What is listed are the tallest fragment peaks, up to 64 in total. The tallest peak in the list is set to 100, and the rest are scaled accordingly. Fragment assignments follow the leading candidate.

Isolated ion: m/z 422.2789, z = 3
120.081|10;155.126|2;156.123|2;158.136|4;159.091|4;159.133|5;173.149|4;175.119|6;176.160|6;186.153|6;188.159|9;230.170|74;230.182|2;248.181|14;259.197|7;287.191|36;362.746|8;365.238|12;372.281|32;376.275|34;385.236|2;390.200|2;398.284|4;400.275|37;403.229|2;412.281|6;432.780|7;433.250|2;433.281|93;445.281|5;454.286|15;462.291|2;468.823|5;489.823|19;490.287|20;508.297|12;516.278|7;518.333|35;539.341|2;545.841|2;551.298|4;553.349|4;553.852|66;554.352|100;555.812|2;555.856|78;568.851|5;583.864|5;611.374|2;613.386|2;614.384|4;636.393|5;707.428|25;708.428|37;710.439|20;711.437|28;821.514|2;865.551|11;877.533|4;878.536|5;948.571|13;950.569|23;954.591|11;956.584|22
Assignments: {"y(1) +K(+229.16)": 376.28, "y(5)": 865.55, "y(5)^2": 433.28, "y(6)^2 +L": 489.82, "b(1) +(+229.16)-G": 287.19, "b(2) +L": 400.28, "b(6)^2": 445.28, "a(1)": 259.20, "a(2)": 372.28, "int VRPH": 490.29, "tag ion": 230.17}
Sequence: (+229.16)-GLVRPHK(+229.16) [0.65]
Neutral mass: 1263.815 Da

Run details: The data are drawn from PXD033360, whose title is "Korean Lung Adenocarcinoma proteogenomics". The sample under study is from Homo sapiens. Sample details: material: lung tissue; clinical group: never-smoker lung adenocarcinoma without EGFR or ALK alteration; extract: tryptic peptides, high-pH reversed-phase fraction, global proteome; fraction: 10. The digestion used trypsin. The instrument in this experiment was Q Exactive; ions were fragmented by HCD.